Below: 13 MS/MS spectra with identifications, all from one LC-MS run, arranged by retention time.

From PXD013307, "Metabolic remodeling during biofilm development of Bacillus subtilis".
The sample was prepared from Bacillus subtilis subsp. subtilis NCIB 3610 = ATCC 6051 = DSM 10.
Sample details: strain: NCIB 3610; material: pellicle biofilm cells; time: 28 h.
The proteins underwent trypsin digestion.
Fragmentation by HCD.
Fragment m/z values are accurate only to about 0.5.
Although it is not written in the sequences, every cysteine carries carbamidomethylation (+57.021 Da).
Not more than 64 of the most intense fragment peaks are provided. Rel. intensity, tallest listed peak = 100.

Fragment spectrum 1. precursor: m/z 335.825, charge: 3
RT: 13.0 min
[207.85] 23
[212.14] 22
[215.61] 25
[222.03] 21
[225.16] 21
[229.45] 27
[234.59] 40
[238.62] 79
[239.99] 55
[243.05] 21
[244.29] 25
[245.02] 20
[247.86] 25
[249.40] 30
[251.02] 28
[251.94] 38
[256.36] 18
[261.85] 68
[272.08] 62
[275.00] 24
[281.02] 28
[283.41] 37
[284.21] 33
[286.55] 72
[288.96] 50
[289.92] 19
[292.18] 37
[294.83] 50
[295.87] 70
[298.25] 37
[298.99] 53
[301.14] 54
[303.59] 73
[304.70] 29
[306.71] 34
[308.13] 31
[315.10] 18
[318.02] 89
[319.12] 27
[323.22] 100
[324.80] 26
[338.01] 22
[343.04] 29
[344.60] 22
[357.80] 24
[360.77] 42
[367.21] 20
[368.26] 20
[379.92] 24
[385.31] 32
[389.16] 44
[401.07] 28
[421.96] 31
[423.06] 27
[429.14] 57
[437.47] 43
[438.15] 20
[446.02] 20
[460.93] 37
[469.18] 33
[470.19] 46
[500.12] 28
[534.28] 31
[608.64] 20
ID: NNGGGHANHK
Confidence: very high
Chemical formula: C39H60N18O14
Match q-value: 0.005
Protein's organism: Bacillus subtilis
Matched peaks: 303.59: y5 2+; 343.04: b4; 360.77: y7 2+; 389.16: y8 2+; 469.18: y4

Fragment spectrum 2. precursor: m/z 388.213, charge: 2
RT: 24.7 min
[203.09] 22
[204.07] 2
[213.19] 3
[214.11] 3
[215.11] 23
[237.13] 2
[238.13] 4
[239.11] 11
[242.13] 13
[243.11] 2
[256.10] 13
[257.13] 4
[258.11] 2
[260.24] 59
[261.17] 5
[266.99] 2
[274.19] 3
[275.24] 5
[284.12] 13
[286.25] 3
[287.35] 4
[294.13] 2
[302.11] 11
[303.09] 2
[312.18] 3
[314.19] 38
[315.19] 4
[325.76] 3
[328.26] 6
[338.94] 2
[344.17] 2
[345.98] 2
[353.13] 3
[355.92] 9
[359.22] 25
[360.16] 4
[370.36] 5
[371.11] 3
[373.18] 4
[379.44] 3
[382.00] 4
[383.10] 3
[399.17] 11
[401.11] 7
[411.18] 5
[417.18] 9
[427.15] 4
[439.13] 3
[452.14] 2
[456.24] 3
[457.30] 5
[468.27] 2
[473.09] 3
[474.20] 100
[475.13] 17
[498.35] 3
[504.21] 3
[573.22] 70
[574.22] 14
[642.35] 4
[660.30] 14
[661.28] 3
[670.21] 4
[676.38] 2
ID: DSVDVIK
Confidence: very high
Chemical formula: C33H58N8O13
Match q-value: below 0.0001
Protein's organism: Bacillus subtilis
Matched peaks: 203.09: b2; 242.13: y2-H2O; 260.24: y2; 274.19: a3; 284.12: b3-H2O; 302.11: b3; 359.22: y3; 360.16: y3 isotope; 399.17: b4-H2O; 417.18: b4; 456.24: y4-H2O; 474.20: y4; 475.13: y4 isotope; 573.22: y5; 574.22: y5 isotope; 642.35: y6-H2O; 660.30: y6; 661.28: y6 isotope

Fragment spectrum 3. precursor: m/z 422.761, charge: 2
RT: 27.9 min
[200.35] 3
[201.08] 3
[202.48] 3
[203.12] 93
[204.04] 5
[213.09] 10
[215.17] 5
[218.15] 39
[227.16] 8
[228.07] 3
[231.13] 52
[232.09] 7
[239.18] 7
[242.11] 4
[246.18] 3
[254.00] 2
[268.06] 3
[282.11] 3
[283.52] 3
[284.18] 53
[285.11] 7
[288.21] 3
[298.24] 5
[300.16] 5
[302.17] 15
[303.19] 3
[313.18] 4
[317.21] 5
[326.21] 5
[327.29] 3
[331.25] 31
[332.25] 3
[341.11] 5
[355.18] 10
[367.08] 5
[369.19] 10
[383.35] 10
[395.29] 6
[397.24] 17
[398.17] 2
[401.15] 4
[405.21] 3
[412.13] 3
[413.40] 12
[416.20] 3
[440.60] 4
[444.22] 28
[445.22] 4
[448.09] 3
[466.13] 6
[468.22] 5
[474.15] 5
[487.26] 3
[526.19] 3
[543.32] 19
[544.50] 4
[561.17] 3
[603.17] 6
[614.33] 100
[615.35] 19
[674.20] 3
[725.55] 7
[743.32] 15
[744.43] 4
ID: TEAVLIAK
Confidence: very high
Chemical formula: C38H69N9O12
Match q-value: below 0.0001
Protein's organism: Bacillus subtilis
Matched peaks: 203.12: a2; 213.09: b2-H2O; 218.15: y2; 231.13: b2; 284.18: b3-H2O; 302.17: b3; 331.25: y3; 383.35: b4-H2O; 401.15: b4; 444.22: y4; 445.22: y4 isotope; 543.32: y5; 544.50: y5 isotope; 614.33: y6; 615.35: y6 isotope; 743.32: y7; 744.43: y7 isotope

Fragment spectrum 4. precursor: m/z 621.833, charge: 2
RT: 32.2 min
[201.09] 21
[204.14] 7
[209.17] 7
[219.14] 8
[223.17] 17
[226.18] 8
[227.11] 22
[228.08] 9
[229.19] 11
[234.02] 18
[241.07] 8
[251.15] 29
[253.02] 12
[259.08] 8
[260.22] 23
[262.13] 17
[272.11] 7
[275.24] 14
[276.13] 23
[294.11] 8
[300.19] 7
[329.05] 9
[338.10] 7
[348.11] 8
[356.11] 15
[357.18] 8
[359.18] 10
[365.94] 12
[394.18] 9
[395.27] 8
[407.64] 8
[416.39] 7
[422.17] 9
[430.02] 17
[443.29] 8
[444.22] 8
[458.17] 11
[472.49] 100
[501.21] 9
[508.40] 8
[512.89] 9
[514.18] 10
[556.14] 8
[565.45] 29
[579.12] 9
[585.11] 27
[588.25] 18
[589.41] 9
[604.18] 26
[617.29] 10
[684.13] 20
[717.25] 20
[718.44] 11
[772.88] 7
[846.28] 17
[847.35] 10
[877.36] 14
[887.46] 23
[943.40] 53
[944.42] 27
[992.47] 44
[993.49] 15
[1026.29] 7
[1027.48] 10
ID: GLEPEESAAVIK
Confidence: very high
Chemical formula: C54H91N13O20
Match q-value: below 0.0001
Protein's organism: Bacillus subtilis
Matched peaks: 260.22: y2; 272.11: a3; 300.19: b3; 359.18: y3; 430.02: y4; 472.49: y9 2+; 501.21: y5; 588.25: y6; 589.41: y6 isotope; 717.25: y7; 718.44: y7 isotope; 846.28: y8; 847.35: y8 isotope; 943.40: y9; 944.42: y9 isotope

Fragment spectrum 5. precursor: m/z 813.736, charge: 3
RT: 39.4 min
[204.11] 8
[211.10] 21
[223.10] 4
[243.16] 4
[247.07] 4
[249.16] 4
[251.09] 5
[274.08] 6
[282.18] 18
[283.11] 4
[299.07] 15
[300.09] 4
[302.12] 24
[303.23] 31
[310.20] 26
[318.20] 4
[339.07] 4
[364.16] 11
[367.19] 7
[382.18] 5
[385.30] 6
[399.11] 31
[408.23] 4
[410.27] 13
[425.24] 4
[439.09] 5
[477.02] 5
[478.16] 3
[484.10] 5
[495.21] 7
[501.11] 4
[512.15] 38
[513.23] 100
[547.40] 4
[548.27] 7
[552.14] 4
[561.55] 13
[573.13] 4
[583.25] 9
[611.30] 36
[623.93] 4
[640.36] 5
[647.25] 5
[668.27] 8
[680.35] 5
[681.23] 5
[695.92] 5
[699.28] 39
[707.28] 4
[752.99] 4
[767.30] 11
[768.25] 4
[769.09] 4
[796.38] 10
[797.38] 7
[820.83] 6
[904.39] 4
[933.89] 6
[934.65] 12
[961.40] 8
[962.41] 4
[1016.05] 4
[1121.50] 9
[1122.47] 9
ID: (pyro)-QVAQYPEHIAVVCGHSQLTYR
Confidence: very high
Chemical formula: C108H163N31O32S
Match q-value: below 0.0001
Protein's organism: Bacillus subtilis
Matched peaks: 211.10: b2; 282.18: b3; 410.27: b4; 439.09: y3; 573.13: b5; 611.30: y10 2+; 680.35: y5; 695.92: y12 2+; 767.30: y6; 768.25: y6 isotope; 820.83: y14 2+; 904.39: y7; 933.89: y16 2+; 961.40: y8; 962.41: y8 isotope; 1121.50: y9

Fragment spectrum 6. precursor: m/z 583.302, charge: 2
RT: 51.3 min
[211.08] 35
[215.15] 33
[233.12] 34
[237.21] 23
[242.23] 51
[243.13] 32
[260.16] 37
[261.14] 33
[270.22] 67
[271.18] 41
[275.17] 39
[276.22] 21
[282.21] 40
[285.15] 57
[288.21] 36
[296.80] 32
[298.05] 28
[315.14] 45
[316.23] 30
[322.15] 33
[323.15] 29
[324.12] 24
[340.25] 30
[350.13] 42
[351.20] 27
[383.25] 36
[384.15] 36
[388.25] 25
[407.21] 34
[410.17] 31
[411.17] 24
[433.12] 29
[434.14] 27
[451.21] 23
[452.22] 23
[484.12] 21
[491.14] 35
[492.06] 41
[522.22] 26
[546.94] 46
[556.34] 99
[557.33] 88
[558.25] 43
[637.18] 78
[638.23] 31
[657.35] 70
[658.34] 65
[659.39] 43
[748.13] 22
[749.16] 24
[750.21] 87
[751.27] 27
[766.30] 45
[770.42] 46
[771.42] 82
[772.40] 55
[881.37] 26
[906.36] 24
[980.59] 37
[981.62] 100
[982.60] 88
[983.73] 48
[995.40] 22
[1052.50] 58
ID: LGNMIDDFLK
Confidence: high
Chemical formula: C52H84N12O16S
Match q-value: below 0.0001
Protein's organism: Bacillus subtilis
Matched peaks: 260.16: y2; 285.15: b3; 388.25: a4; 407.21: y3; 522.22: y4; 637.18: y5; 638.23: y5 isotope; 750.21: y6; 751.27: y6 isotope; 881.37: y7; 906.36: b8; 995.40: y8; 1052.50: y9

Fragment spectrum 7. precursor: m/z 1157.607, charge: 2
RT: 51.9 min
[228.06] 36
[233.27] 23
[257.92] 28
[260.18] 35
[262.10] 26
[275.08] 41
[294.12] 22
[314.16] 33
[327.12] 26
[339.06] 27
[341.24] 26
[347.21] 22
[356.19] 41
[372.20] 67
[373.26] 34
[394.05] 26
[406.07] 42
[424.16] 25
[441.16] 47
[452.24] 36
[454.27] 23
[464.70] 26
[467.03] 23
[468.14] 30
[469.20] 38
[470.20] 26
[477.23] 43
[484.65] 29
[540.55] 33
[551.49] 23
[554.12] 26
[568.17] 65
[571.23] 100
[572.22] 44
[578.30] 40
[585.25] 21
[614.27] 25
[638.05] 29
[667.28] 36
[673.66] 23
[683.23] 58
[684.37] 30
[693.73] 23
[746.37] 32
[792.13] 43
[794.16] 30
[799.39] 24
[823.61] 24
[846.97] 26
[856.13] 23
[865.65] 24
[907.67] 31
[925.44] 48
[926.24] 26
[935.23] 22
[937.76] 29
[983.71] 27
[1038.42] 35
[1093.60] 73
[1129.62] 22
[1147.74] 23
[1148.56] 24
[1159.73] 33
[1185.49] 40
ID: KLNLVDELGFYDDTITAMKK
Confidence: very high
Chemical formula: C104H168N24O33S
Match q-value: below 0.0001
Protein's organism: Bacillus subtilis
Matched peaks: 275.08: y2; 339.06: b3-NH3; 356.19: b3; 406.07: y3; 452.24: b4-NH3; 469.20: b4; 477.23: y4; 568.17: b5; 578.30: y5; 683.23: b6; 684.37: b6 isotope; 792.13: y7; 925.44: b8; 926.24: b8 isotope; 1093.60: y19 2+; 1129.62: b10; 1148.56: parent-H2O 2+; 1185.49: y10

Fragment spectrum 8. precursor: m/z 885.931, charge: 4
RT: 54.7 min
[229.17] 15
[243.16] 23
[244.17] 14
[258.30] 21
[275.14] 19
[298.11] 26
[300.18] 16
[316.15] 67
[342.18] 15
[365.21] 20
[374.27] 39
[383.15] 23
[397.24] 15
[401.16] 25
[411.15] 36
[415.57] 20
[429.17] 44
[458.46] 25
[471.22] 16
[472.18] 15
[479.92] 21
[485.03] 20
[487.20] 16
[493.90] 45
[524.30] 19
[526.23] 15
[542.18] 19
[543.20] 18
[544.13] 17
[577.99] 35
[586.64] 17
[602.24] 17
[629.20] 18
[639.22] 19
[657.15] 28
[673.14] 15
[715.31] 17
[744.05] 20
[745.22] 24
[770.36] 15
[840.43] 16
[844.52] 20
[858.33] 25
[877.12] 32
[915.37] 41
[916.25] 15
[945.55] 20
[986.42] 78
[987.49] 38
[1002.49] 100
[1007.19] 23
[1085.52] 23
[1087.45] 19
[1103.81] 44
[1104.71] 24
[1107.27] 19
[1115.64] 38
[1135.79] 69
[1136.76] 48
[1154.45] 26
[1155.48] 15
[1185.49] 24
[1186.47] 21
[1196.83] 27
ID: NGYHGDTIGAVSVGSIELFHHVYGPLM(ox)FESYK
Confidence: very high
Chemical formula: C162H234N40O48S
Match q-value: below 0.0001
Protein's organism: Bacillus subtilis
Matched peaks: 397.24: y3; 493.90: b10 2+; 526.23: y4; 673.14: y5; 744.05: y12 2+; 745.22: b7; 840.43: b8-H2O; 858.33: b8; 877.12: b18-H2O 2+; 915.37: b9; 916.25: b9 isotope; 986.42: b10; 987.49: b10 isotope; 1007.19: y16 2+; 1085.52: b11; 1087.45: y9; 1107.27: y18 2+; 1135.79: y19 2+; 1154.45: b12-H2O; 1185.49: y20 2+

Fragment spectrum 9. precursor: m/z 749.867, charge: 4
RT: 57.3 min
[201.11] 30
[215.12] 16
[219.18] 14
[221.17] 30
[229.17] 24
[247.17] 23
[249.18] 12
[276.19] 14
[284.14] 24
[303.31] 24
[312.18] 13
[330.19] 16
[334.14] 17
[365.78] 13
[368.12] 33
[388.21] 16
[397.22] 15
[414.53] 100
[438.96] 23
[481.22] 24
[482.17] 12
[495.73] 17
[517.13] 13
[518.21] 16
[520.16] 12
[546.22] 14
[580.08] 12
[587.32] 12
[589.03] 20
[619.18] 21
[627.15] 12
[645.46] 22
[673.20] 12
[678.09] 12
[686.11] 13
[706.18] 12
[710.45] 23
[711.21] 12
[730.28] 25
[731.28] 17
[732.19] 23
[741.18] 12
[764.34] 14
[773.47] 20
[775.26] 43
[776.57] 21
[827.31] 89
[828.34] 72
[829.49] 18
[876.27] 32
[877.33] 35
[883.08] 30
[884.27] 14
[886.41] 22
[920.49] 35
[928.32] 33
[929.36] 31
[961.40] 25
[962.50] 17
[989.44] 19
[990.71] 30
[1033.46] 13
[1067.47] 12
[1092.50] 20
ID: AFQSIKEELGEPDAILYMWPMEDKR
Confidence: high
Chemical formula: C135H206N32O41S2
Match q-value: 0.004
Protein's organism: Bacillus subtilis
Matched peaks: 201.11: b2-H2O; 219.18: b2; 303.31: y2; 388.21: y6 2+; 481.22: y7 2+; 678.09: y5; 775.26: y6; 883.08: y14 2+; 961.40: y7; 962.50: y7 isotope; 1092.50: y8

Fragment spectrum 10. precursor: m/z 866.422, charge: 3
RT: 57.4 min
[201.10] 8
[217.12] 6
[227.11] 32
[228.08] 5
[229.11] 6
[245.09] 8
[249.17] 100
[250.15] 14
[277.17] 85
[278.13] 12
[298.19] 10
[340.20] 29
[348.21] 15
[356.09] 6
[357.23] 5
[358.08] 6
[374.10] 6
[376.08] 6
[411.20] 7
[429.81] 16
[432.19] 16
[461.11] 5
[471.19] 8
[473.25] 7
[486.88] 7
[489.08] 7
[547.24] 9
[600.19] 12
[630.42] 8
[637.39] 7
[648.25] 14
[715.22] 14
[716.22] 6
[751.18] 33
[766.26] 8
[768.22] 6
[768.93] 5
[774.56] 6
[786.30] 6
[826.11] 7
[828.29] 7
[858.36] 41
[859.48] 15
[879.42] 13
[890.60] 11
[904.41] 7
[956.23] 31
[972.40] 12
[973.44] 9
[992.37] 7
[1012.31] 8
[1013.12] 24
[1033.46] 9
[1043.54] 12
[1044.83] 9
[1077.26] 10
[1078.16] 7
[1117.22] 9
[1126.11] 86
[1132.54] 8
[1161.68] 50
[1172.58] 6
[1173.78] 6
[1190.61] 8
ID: IYAPELMEDLYSEANPLTDREK
Confidence: very high
Chemical formula: C114H177N27O40S
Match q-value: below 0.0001
Protein's organism: Bacillus subtilis
Matched peaks: 249.17: a2; 277.17: b2; 348.21: b3; 429.81: y7 2+; 432.19: y3; 486.88: y8 2+; 547.24: y4; 648.25: y5; 826.11: y14 2+; 858.36: y7; 859.48: y7 isotope; 890.60: y15 2+; 956.23: y16 2+; 972.40: y8; 1012.31: y17 2+; 1043.54: y9; 1077.26: y18 2+; 1161.68: b20 2+; 1172.58: y10

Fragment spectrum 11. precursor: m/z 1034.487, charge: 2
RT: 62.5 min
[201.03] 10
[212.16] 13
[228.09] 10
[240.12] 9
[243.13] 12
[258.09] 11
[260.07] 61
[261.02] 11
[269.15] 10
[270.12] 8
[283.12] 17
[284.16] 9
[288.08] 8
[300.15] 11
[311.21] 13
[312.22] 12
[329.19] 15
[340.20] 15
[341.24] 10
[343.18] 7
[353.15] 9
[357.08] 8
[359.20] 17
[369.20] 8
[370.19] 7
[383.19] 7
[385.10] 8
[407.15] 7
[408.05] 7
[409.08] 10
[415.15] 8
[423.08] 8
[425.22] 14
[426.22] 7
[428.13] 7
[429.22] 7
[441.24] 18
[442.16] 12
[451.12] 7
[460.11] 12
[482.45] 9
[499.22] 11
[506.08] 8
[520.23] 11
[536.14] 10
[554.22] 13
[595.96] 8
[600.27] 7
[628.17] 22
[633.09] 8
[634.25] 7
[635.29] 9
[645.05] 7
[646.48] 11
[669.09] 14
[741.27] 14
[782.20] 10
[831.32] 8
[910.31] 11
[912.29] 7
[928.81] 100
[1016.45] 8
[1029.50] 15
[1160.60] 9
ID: MQVTWFDMTPPVDMELK
Confidence: high
Chemical formula: C93H142N20O27S3
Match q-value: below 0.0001
Protein's organism: Bacillus subtilis
Matched peaks: 243.13: b2-NH3 or y2-NH3; 260.07: y2 or b2; 359.20: b3; 460.11: b4; 520.23: y4; 628.17: b5-H2O; 635.29: y5; 646.48: b5; 831.32: y7; 928.81: y8; 1029.50: y9; 1160.60: y10

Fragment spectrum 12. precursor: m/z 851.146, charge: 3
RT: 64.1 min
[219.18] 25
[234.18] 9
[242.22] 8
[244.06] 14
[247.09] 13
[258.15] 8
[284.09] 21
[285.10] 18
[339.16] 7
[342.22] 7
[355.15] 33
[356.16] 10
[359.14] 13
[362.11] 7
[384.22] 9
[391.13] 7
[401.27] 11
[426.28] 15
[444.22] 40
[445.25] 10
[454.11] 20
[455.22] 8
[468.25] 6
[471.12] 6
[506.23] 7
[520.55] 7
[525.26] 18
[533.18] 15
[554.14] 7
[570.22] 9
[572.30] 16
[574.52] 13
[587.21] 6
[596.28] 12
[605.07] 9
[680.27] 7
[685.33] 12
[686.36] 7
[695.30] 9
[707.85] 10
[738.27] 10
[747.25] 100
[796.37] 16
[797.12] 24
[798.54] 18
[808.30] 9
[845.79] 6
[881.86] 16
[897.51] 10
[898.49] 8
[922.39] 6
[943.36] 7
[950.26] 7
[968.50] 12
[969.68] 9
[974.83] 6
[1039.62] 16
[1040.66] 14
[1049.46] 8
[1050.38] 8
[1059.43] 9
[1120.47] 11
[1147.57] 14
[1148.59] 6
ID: VFDQDANGLVPGEAVAAVLLKPLSK
Confidence: very high
Chemical formula: C116H191N29O35
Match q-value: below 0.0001
Protein's organism: Bacillus subtilis
Matched peaks: 219.18: a2; 234.18: y2; 247.09: b2; 362.11: b3; 426.28: y4-H2O; 444.22: y4; 445.25: y4 isotope; 572.30: y5; 587.21: b5-H2O; 605.07: b5 or y12 2+; 685.33: y6; 686.36: y6 isotope; 747.25: y15 2+; 796.37: y16 2+; 798.54: y7; 881.86: y18 2+; 897.51: y8; 943.36: b9-NH3; 968.50: y9; 969.68: y9 isotope; 1039.62: y10; 1059.43: b10

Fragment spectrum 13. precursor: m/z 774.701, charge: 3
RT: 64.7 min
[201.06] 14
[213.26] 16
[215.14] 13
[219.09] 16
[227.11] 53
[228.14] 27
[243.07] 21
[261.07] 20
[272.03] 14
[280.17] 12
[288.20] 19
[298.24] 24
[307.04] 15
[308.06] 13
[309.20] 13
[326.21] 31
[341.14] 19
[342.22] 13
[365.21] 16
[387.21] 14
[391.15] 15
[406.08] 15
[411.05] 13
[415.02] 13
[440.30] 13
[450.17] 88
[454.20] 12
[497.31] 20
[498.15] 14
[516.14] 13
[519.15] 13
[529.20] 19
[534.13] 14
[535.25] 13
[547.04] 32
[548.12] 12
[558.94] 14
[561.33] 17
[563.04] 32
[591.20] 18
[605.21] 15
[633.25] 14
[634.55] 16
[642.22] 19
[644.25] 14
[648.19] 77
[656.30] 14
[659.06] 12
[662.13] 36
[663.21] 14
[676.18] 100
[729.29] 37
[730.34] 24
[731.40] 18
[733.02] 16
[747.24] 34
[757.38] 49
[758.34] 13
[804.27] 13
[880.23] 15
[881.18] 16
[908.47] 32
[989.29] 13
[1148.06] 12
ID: CEEAGAMMLVLECVPAELTAK
Confidence: high
Chemical formula: C97H164N24O33S4
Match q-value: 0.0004
Protein's organism: Bacillus subtilis
Matched peaks: 272.03: b2-H2O; 365.21: y7 2+; 547.04: b5 or b10 2+; 561.33: y5; 729.29: y7; 880.23: b8; 881.18: b16 2+